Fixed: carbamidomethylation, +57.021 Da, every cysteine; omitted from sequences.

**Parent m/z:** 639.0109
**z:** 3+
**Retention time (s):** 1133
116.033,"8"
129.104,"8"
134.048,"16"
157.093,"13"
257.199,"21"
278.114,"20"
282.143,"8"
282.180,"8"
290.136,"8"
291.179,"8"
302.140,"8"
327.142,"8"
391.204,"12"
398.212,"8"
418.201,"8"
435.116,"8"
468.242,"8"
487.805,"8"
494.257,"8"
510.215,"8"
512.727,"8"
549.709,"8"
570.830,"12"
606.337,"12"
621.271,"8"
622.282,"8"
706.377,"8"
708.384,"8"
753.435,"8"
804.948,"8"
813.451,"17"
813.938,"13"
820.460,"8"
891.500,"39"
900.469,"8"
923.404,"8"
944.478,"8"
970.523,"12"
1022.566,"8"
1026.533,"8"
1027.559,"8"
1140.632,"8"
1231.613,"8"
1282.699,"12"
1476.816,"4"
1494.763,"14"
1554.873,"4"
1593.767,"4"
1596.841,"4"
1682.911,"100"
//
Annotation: 290.136: y3; 257.199: b2; 129.104: b2^2; 1027.559: b9; 1140.632: b10; 570.830: b10^2; 606.337: b11^2; 1282.699: b12; 706.377: b13^2; 813.451: b15^2; 1682.911: b16; 891.500: b17^2; 116.033: y1-18; 804.948: b15-17^2; 278.114: internal-YN; 282.180: internal-PAI
Match: KKPDPAIYNLAAETLGVD
Posterior probability: 0.99
Elemental formula: C86H139N21O28 | Bonds covered: 9 of 17 | Residues whose order the peaks leave open: P3-N9, T14-L15

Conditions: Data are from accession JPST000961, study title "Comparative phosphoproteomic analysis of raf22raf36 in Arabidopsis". Sample origin: Arabidopsis thaliana. For digestion, trypsin was used. MS instrument: TripleTOF 5600.